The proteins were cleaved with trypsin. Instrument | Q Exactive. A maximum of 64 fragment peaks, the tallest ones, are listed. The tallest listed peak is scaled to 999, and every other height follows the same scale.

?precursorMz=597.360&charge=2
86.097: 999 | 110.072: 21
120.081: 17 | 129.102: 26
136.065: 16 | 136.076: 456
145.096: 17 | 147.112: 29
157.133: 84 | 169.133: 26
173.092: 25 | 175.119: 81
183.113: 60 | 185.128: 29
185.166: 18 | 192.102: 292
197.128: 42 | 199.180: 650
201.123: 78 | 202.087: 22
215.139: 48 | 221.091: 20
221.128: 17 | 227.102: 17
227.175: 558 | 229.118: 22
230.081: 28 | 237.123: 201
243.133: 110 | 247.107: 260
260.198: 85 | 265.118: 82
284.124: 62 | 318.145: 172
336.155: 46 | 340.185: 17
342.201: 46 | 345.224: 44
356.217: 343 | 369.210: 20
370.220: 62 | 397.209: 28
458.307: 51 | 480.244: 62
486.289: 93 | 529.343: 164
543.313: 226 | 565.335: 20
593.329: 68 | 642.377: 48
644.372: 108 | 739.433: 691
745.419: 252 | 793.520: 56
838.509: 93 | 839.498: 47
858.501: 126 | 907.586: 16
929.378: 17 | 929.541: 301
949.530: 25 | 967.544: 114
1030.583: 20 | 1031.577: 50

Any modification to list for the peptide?
No, nothing to report.

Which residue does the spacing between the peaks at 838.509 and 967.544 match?
Between the peaks lies a gap of 129.035, matching glutamate (E), for which the residue mass is 129.043.

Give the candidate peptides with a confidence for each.
#1 ILEVPVGPELK (confidence 0.99)

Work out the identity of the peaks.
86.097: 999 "L/I immonium" | 110.072: 21 "?"
120.081: 17 "?" | 129.102: 26 "y1-H2O"
136.065: 16 "?" | 136.076: 456 "?"
145.096: 17 "?" | 147.112: 29 "y1"
157.133: 84 "?" | 169.133: 26 "VP-CO internal"
173.092: 25 "?" | 175.119: 81 "?"
183.113: 60 "?" | 185.128: 29 "?"
185.166: 18 "?" | 192.102: 292 "?"
197.128: 42 "VP internal" | 199.180: 650 "a2"
201.123: 78 "EV-CO internal" | 202.087: 22 "?"
215.139: 48 "LE-CO internal" | 221.091: 20 "?"
221.128: 17 "?" | 227.102: 17 "PE internal"
227.175: 558 "b2" | 229.118: 22 "EV internal"
230.081: 28 "?" | 237.123: 201 "?"
243.133: 110 "LE internal" | 247.107: 260 "?"
260.198: 85 "y2" | 265.118: 82 "?"
284.124: 62 "GPE internal" | 318.145: 172 "?"
336.155: 46 "?" | 340.185: 17 "PEL internal"
342.201: 46 "LEV internal" | 345.224: 44 "?"
356.217: 343 "b3" | 369.210: 20 "?"
370.220: 62 "y7++" | 397.209: 28 "GPEL internal"
458.307: 51 "?" | 480.244: 62 "PVGPE internal"
486.289: 93 "y4" | 529.343: 164 "?"
543.313: 226 "y5" | 565.335: 20 "?"
593.329: 68 "PVGPEL internal" | 642.377: 48 "y6"
644.372: 108 "?" | 739.433: 691 "y7"
745.419: 252 "?" | 793.520: 56 "?"
838.509: 93 "y8" | 839.498: 47 "?"
858.501: 126 "?" | 907.586: 16 "?"
929.378: 17 "?" | 929.541: 301 "?"
949.530: 25 "y9-H2O" | 967.544: 114 "y9"
1030.583: 20 "?" | 1031.577: 50 "?"